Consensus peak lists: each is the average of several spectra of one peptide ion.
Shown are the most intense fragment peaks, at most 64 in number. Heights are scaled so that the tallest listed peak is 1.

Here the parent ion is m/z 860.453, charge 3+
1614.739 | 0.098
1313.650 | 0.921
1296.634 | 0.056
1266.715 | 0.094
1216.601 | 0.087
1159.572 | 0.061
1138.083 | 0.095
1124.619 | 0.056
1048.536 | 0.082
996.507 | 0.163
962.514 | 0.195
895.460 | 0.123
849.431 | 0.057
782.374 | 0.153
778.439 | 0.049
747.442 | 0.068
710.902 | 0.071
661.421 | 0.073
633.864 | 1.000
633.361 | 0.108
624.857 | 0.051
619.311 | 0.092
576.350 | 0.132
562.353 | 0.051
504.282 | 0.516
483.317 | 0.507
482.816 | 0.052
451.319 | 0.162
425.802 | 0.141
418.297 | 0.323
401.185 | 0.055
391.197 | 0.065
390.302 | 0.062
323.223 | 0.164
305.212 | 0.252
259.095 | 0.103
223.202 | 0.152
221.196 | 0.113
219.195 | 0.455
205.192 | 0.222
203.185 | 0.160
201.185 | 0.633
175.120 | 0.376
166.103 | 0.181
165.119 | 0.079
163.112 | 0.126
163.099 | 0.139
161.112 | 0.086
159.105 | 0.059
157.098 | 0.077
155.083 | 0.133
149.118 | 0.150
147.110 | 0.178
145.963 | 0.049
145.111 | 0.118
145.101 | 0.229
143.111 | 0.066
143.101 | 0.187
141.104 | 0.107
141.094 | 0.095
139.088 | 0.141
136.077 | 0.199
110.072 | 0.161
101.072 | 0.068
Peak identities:
| m/z | ion |
|---|---|
| 136.077 | immonium Y |
| 155.083 | int. PG |
| 175.120 | y1 |
| 305.212 | cleaved tag |
| 390.302 | a1 |
| 391.197 | y3 |
| 418.297 | b1 |
| 425.802 | b2 2+ |
| 483.317 | b3 2+ |
| 504.282 | y4 |
| 576.350 | b5 2+ |
| 619.311 | y5 |
| 624.857 | b6-H2O 2+ |
| 633.864 | b6 2+ |
| 710.902 | b8 2+ |
| 782.374 | y6 |
| 895.460 | y7 |
| 996.507 | y8 |
| 1159.572 | y9 |
| 1216.601 | y10 |
| 1266.715 | b6 |
| 1296.634 | y11-NH3 |
| 1313.650 | y11 |
| 1614.739 | y14 |
Proposed peptide: [iTRAQ8plex]-LK[iTRAQ8plex]DGEDPGYTLYDLSER
Estimated confidence: 99%
Other possibilities: nothing close
Calculated mass: 2578.3376 Da; Intensity explained: 51%; Residues whose order the peaks leave open: G4-E5, S15-E16

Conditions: Sample species: Escherichia coli. Frag. method: HCD.